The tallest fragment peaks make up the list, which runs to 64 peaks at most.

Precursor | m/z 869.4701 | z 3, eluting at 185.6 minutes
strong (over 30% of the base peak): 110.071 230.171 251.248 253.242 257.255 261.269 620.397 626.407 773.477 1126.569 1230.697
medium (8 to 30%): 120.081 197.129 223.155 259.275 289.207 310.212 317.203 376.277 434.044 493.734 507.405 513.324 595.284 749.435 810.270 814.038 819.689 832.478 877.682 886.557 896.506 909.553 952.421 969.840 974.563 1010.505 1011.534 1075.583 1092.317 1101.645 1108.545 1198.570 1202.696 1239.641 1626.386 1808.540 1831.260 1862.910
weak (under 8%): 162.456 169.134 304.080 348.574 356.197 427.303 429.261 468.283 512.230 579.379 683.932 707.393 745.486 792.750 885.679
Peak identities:
376.277 y1
620.397 y3
749.435 y4
896.506 y5
1011.534 y6
1126.569 y7
1239.641 y8
317.203 b1
513.324 b3
626.407 b4
773.477 b5
886.557 b6
1101.645 b9
1230.697 b10
1108.545 y7-H2O
289.207 a1
745.486 a5
1202.696 a10
169.134 int. PV-CO
197.129 int. PV
310.212 int. PVI
110.071 Imm-H
120.081 Imm-F
230.171 intact tag
Sequence: [TMT6plex]-SPVIFIGTGEHIDDFEPFK[TMT6plex]
Probability: 0.99
Molecular formula: C117[13C]8H186N24[15N]2O34 | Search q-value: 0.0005 | Residues whose order the peaks leave open: P2-V3, G7-G9, P17-F18

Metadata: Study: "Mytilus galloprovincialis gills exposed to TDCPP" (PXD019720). This one is from Mytilus galloprovincialis. The sample: run type: fraction series; material: gills; mixed conditions: control, solvent control (acetone) and TDCPP 10 µg/L at 7 and 28 days; extract: high pH reversed-phase peptide fraction; fraction: fraction 5. The digesting enzyme was trypsin. Instrument of acquisition: LTQ Orbitrap Elite.